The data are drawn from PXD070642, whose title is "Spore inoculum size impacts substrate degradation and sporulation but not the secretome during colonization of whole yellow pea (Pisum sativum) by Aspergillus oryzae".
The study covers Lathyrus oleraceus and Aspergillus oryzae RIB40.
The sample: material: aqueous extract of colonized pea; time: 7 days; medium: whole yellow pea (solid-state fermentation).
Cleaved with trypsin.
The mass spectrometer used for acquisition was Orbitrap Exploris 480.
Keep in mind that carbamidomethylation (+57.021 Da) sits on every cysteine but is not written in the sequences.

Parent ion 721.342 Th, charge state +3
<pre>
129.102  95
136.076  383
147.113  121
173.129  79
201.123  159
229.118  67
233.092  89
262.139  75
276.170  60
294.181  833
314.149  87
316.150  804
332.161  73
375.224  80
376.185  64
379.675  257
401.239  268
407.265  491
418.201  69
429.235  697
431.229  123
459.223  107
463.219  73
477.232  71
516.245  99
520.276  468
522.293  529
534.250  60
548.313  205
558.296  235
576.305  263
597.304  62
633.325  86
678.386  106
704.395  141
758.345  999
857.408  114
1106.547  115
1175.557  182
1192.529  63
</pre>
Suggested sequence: ASTNMITSNSGAGLVPQDENR
Probability correct: 60%
Measured neutral mass: 2161.004 Da
Annotated peaks: 758.345: y6, 379.675: y6^2, 857.408: y7, 477.232: y8-NH3^2, 418.201: y3, 1192.529: b13